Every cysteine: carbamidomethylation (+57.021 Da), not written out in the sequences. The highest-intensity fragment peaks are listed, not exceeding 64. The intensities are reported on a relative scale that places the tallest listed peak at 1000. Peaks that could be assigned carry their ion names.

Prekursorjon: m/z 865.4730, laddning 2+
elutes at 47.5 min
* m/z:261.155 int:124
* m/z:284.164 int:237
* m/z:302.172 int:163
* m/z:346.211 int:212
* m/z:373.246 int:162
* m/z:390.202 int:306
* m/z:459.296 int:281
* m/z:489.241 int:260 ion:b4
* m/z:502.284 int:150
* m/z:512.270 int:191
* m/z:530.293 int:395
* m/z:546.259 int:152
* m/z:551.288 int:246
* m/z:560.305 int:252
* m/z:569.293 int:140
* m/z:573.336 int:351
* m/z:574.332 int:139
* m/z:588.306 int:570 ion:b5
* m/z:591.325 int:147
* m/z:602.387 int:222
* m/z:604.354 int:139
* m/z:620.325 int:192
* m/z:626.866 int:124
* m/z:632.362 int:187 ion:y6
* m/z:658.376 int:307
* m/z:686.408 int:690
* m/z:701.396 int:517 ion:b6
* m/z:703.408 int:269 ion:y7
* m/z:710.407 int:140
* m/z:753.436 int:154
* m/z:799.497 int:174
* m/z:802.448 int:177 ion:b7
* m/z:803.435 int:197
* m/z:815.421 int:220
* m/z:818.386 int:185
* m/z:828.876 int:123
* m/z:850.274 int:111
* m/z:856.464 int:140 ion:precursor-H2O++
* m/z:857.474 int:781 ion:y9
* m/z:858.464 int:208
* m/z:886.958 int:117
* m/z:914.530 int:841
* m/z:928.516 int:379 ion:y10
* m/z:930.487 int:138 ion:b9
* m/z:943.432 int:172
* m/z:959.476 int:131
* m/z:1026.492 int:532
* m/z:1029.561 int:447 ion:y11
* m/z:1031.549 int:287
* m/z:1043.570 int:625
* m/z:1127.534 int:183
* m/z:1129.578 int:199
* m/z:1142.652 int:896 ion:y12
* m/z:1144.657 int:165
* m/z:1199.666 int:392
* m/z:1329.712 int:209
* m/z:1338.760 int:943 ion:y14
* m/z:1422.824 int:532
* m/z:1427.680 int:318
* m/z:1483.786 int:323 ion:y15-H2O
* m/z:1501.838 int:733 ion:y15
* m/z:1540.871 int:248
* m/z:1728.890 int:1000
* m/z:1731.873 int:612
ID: LDYPVLTAGPATVLDGK
Match confidence: 99%
Mods: none
Precursor error: +1.0 ppm
Share of listed intensity explained: 34%
Backbone bonds with an ion: 10 of 16
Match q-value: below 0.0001
Apparently also in the isolation window: TSLVEGVENILNLQAK, 2+, precursor 864.48. Ions: 302.172 = b3; 346.211 = y3; 459.296 = y4; 573.336 = y5; 815.421 = b8

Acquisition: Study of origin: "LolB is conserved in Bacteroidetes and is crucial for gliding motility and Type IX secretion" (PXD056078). Source species: Flavobacterium johnsoniae. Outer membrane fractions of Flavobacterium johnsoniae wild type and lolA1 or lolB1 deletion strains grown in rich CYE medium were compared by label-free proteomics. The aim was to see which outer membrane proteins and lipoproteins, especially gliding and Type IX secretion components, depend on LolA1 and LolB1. Protease: trypsin. Spectra were acquired on timsTOF Pro.